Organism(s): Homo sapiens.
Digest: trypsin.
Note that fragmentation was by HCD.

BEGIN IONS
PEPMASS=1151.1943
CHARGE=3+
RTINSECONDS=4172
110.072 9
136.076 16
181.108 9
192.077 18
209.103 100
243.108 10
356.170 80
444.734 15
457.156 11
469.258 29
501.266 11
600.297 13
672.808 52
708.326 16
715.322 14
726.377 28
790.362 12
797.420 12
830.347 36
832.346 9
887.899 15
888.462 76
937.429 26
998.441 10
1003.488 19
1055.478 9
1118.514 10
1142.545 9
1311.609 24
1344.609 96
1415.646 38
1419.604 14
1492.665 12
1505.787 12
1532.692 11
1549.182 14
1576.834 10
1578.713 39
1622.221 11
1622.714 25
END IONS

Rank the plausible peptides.
1. AHFIMDDPAGNSYLQNVYAPEDDPEMKVER (prob. 0.99)

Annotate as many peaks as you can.
110.072 is immonium H; 136.076 is immonium Y; 181.108 is a(2); 209.103 is b(2); 243.108 is QN internal; 356.170 is b(3); 444.734 is y(7)++; 457.156 is PEDD internal; 469.258 is b(4); 600.297 is b(5); 672.808 is y(11)++; 708.326 is y(12)++; 715.322 is b(6); 830.347 is b(7); 887.899 is b(16)++; 888.462 is y(7); 937.429 is b(17)++; 998.441 is b(9); 1003.488 is y(8); 1118.514 is y(9); 1311.609 is y(23)++; 1344.609 is y(11); 1415.646 is y(12); 1419.604 is b(13); 1532.692 is b(14); 1578.713 is y(13); 1622.221 is y(28)++; 1622.714 is y(28)++ isotope

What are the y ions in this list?
y7, y8, y9, y11, y12, y13, y23 and y28.

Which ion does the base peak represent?
Identity of m/z 209.103: b(2) - the first 2 residues (AH), charge 1+.

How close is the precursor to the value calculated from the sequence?
Calc. m/z 1151.1905, error +3.3 ppm.